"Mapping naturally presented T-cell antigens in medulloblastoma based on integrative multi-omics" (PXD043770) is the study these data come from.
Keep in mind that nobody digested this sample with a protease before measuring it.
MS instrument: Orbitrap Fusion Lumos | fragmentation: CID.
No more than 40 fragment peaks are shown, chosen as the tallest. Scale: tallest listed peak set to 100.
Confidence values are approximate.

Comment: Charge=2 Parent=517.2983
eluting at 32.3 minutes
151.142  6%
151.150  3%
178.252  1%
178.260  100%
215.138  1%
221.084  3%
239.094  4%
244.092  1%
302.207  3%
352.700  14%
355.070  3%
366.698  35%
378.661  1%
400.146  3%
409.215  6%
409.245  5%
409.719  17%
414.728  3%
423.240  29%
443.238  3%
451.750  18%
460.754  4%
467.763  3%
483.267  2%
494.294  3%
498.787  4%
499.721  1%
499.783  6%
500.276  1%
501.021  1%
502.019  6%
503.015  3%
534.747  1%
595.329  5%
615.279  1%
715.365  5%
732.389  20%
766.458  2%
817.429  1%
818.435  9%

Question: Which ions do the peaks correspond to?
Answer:
m/z 302.207: y3 +IGI
m/z 595.329: b5
m/z 732.389: b6 +H
m/z 366.698: b6++
m/z 423.240: b7++ +I
m/z 451.750: b8++ +G
m/z 715.365: b6-NH3
m/z 414.728: b7-NH3++
m/z 443.238: b8-NH3++

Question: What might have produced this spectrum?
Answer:
- RLPNNHIGI [0.98]